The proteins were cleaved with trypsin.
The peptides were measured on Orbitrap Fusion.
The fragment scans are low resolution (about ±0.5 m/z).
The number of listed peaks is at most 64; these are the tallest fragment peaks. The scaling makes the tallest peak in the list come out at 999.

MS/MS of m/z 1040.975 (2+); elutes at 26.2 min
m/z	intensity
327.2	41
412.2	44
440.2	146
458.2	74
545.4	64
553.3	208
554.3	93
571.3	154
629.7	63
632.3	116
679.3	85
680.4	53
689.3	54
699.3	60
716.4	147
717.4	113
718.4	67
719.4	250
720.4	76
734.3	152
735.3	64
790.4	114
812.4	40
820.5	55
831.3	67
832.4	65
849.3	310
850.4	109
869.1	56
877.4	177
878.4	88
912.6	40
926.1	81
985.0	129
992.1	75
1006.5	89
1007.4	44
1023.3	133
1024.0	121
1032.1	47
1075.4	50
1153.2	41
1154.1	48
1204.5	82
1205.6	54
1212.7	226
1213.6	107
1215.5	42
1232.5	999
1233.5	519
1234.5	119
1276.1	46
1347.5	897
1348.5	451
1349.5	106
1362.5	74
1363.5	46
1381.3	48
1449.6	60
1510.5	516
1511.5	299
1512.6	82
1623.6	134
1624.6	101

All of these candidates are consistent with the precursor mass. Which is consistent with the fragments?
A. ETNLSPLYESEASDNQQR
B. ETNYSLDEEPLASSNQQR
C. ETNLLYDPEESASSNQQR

ETNLLYDPEESASSNQQR, candidate C. Matching the b and y ions to the spectrum gives 7 for A, 9 for B and 21 for C.

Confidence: almost certain, 99%
Marked peaks: 327.2 b3-H2O, 440.2 b4-H2O, 458.2 b4, 545.4 y4, 553.3 b5-H2O, 571.3 b5, 632.3 y5, 716.4 b6-H2O, 719.4 y6, 720.4 y6 isotope, 734.3 b6, 735.3 b6 isotope, 790.4 y7, 812.4 y14^2+, 831.3 b7-H2O, 849.3 b7, 850.4 b7 isotope, 869.1 y15^2+, 877.4 y8, 878.4 y8 isotope, 926.1 y16^2+, 1006.5 y9, 1007.4 y9 isotope, 1032.1 precursor-H2O^2+, 1075.4 b9, 1204.5 b10, 1205.6 b10 isotope, 1215.5 y11-NH3, 1232.5 y11, 1233.5 y11 isotope, 1347.5 y12, 1348.5 y12 isotope, 1362.5 b12, 1363.5 b12 isotope, 1449.6 b13, 1510.5 y13, 1511.5 y13 isotope, 1623.6 y14, 1624.6 y14 isotope